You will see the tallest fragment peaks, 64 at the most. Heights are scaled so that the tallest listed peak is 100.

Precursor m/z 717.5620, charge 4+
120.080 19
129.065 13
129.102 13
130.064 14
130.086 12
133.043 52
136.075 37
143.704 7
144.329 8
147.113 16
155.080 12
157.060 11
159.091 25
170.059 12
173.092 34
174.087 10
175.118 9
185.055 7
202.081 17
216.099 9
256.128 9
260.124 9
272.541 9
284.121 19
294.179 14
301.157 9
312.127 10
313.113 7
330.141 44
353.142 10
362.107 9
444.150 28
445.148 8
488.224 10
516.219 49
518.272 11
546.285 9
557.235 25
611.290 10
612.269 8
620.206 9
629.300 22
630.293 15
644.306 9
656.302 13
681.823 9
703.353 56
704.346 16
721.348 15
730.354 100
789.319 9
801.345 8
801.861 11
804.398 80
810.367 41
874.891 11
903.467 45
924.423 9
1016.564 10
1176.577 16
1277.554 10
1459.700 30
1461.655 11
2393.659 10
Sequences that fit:
1. NSQWIC[Carbamidomethyl]SNEEC[Carbamidomethyl]PGEC[Carbamidomethyl]LVTGQSHFK (99%)
Formula: C119H179N35O42S3; Precursor error: +2.8 ppm; Organism: Homo sapiens; Measured neutral mass: 2866.219 Da
Peak assignments:
120.080 19 (immonium F)
129.065 13 (n/a)
129.102 13 (y1-H2O)
130.064 14 (n/a)
130.086 12 (y1-NH3)
133.043 52 (immonium C(cam))
136.075 37 (n/a)
143.704 7 (n/a)
144.329 8 (n/a)
147.113 16 (y1)
155.080 12 (internal-PG)
157.060 11 (n/a)
159.091 25 (immonium W)
170.059 12 (n/a)
173.092 34 (n/a)
174.087 10 (a2)
175.118 9 (n/a)
185.055 7 (b2-NH3)
202.081 17 (b2)
216.099 9 (internal-SQ)
256.128 9 (n/a)
260.124 9 (n/a)
272.541 9 (n/a)
284.121 19 (internal-PGE)
294.179 14 (y2)
301.157 9 (n/a)
312.127 10 (b3-H2O)
313.113 7 (b3-NH3)
330.141 44 (b3)
353.142 10 (n/a)
362.107 9 (n/a)
444.150 28 (n/a)
445.148 8 (n/a)
488.224 10 (a4)
516.219 49 (b4)
518.272 11 (y4)
546.285 9 (n/a)
557.235 25 (internal-PGEC[Carbamidomethyl]L)
611.290 10 (b5-H2O)
612.269 8 (b5-NH3)
620.206 9 (n/a)
629.300 22 (b5)
630.293 15 (n/a)
644.306 9 (y11-H2O²⁺)
656.302 13 (internal-PGEC[Carbamidomethyl]LV)
681.823 9 (y12²⁺)
703.353 56 (y6)
704.346 16 (n/a)
721.348 15 (y13-H2O²⁺)
730.354 100 (y13²⁺)
789.319 9 (n/a)
801.345 8 (n/a)
801.861 11 (y14-NH3²⁺)
804.398 80 (y7)
810.367 41 (y14²⁺)
874.891 11 (y15²⁺)
903.467 45 (y8)
924.423 9 (n/a)
1016.564 10 (y9)
1176.577 16 (y10)
1277.554 10 (n/a)
1459.700 30 (y13)
1461.655 11 (n/a)
2393.659 10 (n/a)

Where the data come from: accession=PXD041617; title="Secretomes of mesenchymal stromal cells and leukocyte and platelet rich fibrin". The sample derives from Homo sapiens. Recorded for this sample: material: L-PRF conditioned medium; extract: conditioned medium, 3 kDa ultrafiltration. Protease: trypsin. MS2 spectra: HCD, acquired on LTQ Orbitrap Elite.